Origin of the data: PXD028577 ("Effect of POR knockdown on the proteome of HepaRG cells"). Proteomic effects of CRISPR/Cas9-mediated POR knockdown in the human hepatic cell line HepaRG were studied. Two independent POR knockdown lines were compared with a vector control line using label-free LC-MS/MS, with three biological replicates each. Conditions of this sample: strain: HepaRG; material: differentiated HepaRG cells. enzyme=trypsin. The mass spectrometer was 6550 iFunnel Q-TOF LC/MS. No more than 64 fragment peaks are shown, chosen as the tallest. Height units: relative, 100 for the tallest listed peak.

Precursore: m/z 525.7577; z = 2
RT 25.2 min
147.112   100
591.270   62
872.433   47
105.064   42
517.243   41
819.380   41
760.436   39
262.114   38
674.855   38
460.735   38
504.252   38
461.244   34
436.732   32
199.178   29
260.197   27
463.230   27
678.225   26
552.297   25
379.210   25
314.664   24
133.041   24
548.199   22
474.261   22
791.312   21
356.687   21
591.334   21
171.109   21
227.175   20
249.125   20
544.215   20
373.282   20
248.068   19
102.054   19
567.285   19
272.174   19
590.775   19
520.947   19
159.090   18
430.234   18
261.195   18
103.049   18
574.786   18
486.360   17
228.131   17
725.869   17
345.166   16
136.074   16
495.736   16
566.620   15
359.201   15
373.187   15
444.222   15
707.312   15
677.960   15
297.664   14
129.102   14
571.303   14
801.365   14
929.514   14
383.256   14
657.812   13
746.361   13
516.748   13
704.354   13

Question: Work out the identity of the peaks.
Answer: 147.11: y(1) +K, 260.20: y(2) +L, 373.28: y(3) +L, 486.36: y(4) +L, 760.44: y(6) +NC(+57.02), 460.74: y(7)(2+) +C(+57.02), 678.23: b(5), 791.31: b(6) +L, 129.10: y(1)-H2O, 103.05: a(1), 516.75: prec-H2O(2+), 517.24: prec-NH3(2+), 133.04: imm C(cam)

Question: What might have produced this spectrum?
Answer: (+43.01)-SC(+57.02)NC(+57.02)LLLK (probable, 90%)

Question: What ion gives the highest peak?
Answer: The peak at m/z 147.112 is y(1): the last residue (K), charge 1+.

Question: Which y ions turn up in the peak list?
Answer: y1, y2, y3, y4, y6 and y7.

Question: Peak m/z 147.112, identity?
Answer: The signal at m/z 147.112 is annotated y(1): the last residue (K), charge 1+.